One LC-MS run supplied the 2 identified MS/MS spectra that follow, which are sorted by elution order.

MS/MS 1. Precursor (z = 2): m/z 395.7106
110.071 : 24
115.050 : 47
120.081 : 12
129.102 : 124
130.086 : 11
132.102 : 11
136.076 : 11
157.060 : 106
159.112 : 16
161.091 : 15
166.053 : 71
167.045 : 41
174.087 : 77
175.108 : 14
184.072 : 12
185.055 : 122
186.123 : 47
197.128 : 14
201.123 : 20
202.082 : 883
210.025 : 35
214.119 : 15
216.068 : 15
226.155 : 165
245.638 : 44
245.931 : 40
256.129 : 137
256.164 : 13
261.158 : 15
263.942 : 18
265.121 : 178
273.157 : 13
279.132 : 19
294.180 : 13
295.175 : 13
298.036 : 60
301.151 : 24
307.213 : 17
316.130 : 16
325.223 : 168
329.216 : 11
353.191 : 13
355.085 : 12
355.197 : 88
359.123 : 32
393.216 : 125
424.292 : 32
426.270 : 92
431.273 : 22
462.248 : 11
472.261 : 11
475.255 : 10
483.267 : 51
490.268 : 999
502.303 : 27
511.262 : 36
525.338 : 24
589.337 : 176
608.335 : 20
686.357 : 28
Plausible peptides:
1. SNVPKVM(ox): 99%
Protein's organism: Homo sapiens | Order taken from the database: S1-N2
Fragment matches: y1 = 166.053, a2 = 174.087, b2-H2O = 184.072, b2-NH3 = 185.055, internal NV-CO = 186.123, internal VP = 197.128, y2-CH4SO = 201.123, b2 = 202.082, internal NV = 214.119, internal PK = 226.155, y4++ = 245.638, y2 = 265.121, a3 = 273.157, y5++ = 295.175, b3 = 301.151, internal VPK = 325.223, y3-CH4SO = 329.216, y3 = 393.216, internal VPKV = 424.292, y4-CH4SO = 426.270, y4-H2O = 472.261, y4 = 490.268, y5-CH4SO = 525.338, y5 = 589.337, b6-NH3 = 608.335, y6-NH3 = 686.357

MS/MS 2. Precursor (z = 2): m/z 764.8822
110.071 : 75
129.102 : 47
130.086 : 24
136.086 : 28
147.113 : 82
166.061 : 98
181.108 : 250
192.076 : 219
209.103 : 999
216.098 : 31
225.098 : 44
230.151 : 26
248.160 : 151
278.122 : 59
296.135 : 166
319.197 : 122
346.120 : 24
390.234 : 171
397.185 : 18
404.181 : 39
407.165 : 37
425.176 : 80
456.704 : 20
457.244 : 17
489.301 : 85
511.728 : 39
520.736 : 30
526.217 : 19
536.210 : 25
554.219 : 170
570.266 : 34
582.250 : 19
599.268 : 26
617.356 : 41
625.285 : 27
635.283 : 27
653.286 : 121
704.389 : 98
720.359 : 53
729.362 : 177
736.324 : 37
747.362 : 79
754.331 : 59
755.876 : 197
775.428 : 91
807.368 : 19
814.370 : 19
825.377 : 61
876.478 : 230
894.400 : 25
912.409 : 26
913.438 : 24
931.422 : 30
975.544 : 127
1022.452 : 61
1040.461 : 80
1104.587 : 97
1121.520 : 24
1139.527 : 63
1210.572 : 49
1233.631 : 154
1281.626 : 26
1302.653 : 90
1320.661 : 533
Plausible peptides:
1. AHSEEVTASQVAATK: 99%
Protein's organism: Homo sapiens | Order taken from the database: none
Fragment matches: immonium H = 110.071, y1-H2O = 129.102, y1-NH3 = 130.086, y1 = 147.113, a2 = 181.108, b2 = 209.103, internal SQ = 216.098, internal HS = 225.098, y2-H2O = 230.151, y2 = 248.160, b3-H2O = 278.122, b3 = 296.135, y3 = 319.197, y4 = 390.234, a4 = 397.185, b8-H2O++ = 404.181, b4-H2O = 407.165, b4 = 425.176, b9++ = 456.704, y5 = 489.301, b10-H2O++ = 511.728, b10++ = 520.736, b5-H2O = 536.210, b5 = 554.219, b11++ = 570.266, y6 = 617.356, b6-H2O = 635.283, b6 = 653.286, y7 = 704.389, y14-H2O++ = 720.359, y14++ = 729.362, b7-H2O = 736.324, b7 = 754.331, precursor-H2O++ = 755.876, y8 = 775.428, b8-H2O = 807.368, b8 = 825.377, y9 = 876.478, b9-H2O = 894.400, b9 = 912.409, y10 = 975.544, b10-H2O = 1022.452, b10 = 1040.461, y11 = 1104.587, b11-H2O = 1121.520, b11 = 1139.527, b12 = 1210.572, y12 = 1233.631, y13-H2O = 1302.653, y13 = 1320.661

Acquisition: Sample from Homo sapiens. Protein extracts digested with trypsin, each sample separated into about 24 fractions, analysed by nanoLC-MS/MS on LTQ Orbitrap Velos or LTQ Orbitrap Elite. Fragmentation | HCD.